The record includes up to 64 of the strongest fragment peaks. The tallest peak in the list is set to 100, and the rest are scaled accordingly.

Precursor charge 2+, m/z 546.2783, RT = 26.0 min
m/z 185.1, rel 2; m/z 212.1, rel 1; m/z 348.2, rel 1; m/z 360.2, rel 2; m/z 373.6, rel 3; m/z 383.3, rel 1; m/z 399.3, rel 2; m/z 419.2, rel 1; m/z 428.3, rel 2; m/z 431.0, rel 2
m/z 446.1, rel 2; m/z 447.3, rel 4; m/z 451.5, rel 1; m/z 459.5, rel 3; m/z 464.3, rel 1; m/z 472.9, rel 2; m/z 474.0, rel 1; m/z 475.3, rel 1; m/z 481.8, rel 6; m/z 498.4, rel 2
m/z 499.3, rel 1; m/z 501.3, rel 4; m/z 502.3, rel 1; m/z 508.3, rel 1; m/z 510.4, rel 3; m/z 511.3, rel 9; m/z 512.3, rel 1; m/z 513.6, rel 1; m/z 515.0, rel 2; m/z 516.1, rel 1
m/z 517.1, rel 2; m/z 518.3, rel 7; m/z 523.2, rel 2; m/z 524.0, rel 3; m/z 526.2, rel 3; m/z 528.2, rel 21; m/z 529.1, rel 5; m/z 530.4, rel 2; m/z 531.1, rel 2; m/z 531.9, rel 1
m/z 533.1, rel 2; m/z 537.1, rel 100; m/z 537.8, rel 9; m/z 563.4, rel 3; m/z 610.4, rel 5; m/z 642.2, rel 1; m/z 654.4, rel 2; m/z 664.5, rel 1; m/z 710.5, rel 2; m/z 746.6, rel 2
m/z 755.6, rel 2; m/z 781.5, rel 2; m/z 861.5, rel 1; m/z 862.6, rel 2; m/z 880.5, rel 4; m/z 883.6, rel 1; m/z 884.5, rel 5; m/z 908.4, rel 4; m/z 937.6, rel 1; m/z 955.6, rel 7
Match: ETDK(+8)VYYR(+10)
P(correct): 0.99
Modified residues: a heavy SILAC label on K4 and a heavy SILAC label on R8; Theoretical neutral mass: 1090.5414 Da; Precursor mass error: +0.6 ppm; Explained intensity: 46%; Backbone bonds with an ion: 3 of 7; Protein's organism: Staphylococcus aureus; Order taken from the database: T2-K4, Y6-R8
Peaks accounted for: y7 2+ = 481.8, y3 = 511.3, y3 13C = 512.3, precursor-H2O 2+ = 537.1, b5-H2O = 563.4, y4 = 610.4

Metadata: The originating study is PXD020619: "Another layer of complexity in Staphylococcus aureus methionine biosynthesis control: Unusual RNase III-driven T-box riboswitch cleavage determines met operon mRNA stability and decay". The biological material was derived from Staphylococcus aureus subsp. aureus str. Newman. Protease used: trypsin. Fragmentation = CID. MS2 resolution: low (0.5 m/z tolerance).